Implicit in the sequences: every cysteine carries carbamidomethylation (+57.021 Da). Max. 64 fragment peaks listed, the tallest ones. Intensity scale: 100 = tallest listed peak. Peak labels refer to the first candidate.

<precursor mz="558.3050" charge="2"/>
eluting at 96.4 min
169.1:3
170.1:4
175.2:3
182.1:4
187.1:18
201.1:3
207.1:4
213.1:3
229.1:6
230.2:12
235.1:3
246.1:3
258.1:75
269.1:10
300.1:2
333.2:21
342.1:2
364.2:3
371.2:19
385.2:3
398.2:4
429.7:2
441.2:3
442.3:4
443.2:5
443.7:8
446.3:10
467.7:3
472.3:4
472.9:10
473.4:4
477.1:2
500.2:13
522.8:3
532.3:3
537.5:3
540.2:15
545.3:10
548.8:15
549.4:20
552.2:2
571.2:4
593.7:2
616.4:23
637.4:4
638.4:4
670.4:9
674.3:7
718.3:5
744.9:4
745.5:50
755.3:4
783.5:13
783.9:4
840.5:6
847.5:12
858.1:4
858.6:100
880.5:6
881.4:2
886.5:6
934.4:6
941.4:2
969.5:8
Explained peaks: y3 (333.2), y4 (446.3), y5 (545.3), y6 (616.4), y7 (745.5), y8 (858.6), y9++ (522.8), b2 (258.1), b3 (371.2), b4 (500.2), b6 (670.4), b7 (783.5), b9 (969.5), a2 (230.2), a4 (472.3), parent-H2O++ (549.4)
Best match: AWIEAVLGEK
Match confidence: 99%
Other candidates: none
Mods: none
Molecular formula: C52H82N12O15
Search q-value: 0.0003
Order not shown by the fragments: G8-E9

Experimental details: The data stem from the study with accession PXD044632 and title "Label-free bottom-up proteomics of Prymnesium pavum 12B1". Derived from Prymnesium parvum. Proteins were proteolysed with trypsin. Peptides were fragmented with CID and the spectra were recorded on Orbitrap Fusion. MS2 resolution: low (0.5 m/z tolerance).